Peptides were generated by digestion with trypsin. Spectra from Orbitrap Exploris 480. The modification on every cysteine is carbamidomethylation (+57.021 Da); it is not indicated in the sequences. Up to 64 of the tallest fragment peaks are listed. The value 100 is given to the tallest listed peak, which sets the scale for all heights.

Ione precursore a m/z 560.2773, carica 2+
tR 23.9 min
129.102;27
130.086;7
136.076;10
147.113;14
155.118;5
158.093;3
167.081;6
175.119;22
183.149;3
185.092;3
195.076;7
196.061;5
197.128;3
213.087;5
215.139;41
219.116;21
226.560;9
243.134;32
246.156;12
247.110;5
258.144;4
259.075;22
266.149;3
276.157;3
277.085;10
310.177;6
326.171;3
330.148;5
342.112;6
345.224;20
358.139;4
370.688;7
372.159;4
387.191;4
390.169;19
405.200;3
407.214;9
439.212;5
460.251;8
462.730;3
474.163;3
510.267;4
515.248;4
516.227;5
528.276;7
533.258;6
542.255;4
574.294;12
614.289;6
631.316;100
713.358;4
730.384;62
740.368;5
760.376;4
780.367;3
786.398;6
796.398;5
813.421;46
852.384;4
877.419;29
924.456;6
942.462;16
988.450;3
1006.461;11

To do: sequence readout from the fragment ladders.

With m/z 560.2773 and charge 2+, the precursor has a neutral mass of 1118.540 Da.

The y ions, taken from the C-terminus, build up from water plus a proton (19.018):
y1 175.119: +156.101 = R
y2 246.156: +71.037 = A
y3 345.224: +99.068 = V
y4 460.251: +115.027 = D
y5 574.294: +114.043 = N
y6 631.316: +57.022 = G
y7 730.384: +99.068 = V
y8 877.419: +147.035 = M(+15.99)
y9 1006.461: +129.042 = E
Last y ion to MH+: 113.09 = L/I

b-ion series, N-terminus onward, starting at 1.007 (a proton):
b2 243.134: +242.127 = a mass that would fit E + L/I, or K + N
b3 390.169: +147.035 = M(+15.99)

IEM[+15.9949]VGNDVAR is the matched peptide, and its calculated mass is 1118.539 Da. Telling L from I takes more than these masses.

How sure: 99%
What each peak is: 158.093 y1-NH3+; 175.119 y1+; 215.139 a2+; 219.116 internal-M[+15.9949]V-CO; 243.134 b2+; 246.156 y2+; 247.110 internal-M[+15.9949]V; 259.075 internal-EM[+15.9949]-H2O; 277.085 internal-EM[+15.9949]; 326.171 b3-CH4SO+; 345.224 y3+; 372.159 b3-H2O+; 390.169 b3+; 407.214 y8-CH4SO++; 439.212 y8++; 460.251 y4+; 528.276 parent-CH4SO++; 574.294 y5+; 614.289 y6-NH3+; 631.316 y6+; 713.358 y7-NH3+; 730.384 y7+; 813.421 y8-CH4SO+; 877.419 y8+; 942.462 y9-CH4SO+; 988.450 y9-H2O+; 1006.461 y9+